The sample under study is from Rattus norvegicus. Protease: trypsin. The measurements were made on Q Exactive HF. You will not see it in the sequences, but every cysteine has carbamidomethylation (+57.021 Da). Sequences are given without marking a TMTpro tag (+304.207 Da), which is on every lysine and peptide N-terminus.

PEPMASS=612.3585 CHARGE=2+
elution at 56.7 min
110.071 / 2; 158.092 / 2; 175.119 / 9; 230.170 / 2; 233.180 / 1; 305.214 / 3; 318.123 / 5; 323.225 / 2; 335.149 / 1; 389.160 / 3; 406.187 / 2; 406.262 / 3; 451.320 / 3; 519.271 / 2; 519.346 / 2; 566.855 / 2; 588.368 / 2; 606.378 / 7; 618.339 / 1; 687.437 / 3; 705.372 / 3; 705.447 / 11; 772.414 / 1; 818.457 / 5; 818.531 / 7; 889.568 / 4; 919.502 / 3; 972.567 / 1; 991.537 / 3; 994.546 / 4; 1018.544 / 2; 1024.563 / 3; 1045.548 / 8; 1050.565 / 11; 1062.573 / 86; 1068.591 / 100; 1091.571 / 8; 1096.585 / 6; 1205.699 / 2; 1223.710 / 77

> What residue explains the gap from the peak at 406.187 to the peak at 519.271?
The spacing of 113.084 matches leucine or isoleucine (L/I), whose residue mass is 113.084.

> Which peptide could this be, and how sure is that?
TLSVLACR [0.99]

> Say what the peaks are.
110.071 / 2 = ?; 158.092 / 2 = y1-NH3; 175.119 / 9 = y1; 230.170 / 2 = ?; 233.180 / 1 = ?; 305.214 / 3 = whole tag; 318.123 / 5 = y2-NH3; 323.225 / 2 = ?; 335.149 / 1 = y2; 389.160 / 3 = y3-NH3; 406.187 / 2 = y3; 406.262 / 3 = b1; 451.320 / 3 = ?; 519.271 / 2 = y4; 519.346 / 2 = b2; 566.855 / 2 = ?; 588.368 / 2 = b3-H2O; 606.378 / 7 = b3; 618.339 / 1 = y5; 687.437 / 3 = b4-H2O; 705.372 / 3 = y6; 705.447 / 11 = b4; 772.414 / 1 = ?; 818.457 / 5 = y7; 818.531 / 7 = b5; 889.568 / 4 = b6; 919.502 / 3 = ?; 972.567 / 1 = ?; 991.537 / 3 = ?; 994.546 / 4 = ?; 1018.544 / 2 = ?; 1024.563 / 3 = ?; 1045.548 / 8 = ?; 1050.565 / 11 = ?; 1062.573 / 86 = ?; 1068.591 / 100 = ?; 1091.571 / 8 = ?; 1096.585 / 6 = ?; 1205.699 / 2 = ?; 1223.710 / 77 = precursor

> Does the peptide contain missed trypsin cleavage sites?
Missed sites: 0.

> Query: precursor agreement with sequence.
Calculation gives m/z 612.3587, hence an error of -0.3 ppm.

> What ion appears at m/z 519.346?
For m/z 519.346, the assignment is b2: the first 2 residues (TL), charge 1+.